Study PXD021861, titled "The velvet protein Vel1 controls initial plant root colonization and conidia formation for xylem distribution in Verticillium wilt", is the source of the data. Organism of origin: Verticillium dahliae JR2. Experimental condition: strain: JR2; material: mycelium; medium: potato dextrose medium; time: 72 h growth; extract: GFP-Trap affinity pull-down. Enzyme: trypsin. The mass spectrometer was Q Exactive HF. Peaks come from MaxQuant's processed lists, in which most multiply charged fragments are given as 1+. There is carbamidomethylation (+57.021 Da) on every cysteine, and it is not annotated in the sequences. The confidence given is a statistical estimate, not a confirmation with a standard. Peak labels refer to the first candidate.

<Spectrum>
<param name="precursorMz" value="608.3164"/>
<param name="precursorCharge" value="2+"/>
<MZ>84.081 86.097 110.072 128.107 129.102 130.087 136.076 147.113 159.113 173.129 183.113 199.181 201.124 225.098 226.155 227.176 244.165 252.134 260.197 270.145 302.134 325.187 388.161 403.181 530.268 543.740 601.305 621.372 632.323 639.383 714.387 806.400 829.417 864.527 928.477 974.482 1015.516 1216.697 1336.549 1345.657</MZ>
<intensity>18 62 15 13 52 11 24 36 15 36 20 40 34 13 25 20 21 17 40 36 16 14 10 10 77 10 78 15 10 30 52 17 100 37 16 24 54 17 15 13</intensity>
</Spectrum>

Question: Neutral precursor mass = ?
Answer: The value is 1214.618 Da, the product of (m/z − 1.00728) and 2.

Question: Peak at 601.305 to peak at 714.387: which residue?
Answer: With a residue mass of 113.084, leucine or isoleucine (L/I) matches the gap of 113.082.

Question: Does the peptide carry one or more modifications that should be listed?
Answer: No reportable modification.

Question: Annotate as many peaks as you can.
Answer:
86.10 imm. L/I
173.13 a2
183.11 b2-H2O
201.12 b2
270.15 b3-H2O
302.13 internal SVD
403.18 internal TSVD
530.27 y5
601.31 y6
714.39 y7
829.42 y8
928.48 y9
1015.52 y10

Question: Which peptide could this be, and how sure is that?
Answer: VTSVDIAPNSGR [90%]

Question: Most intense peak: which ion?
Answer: Ion y8 is the peak at m/z 829.417: the last 8 residues (DIAPNSGR), charge 1+.

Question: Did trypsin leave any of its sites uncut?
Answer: None present.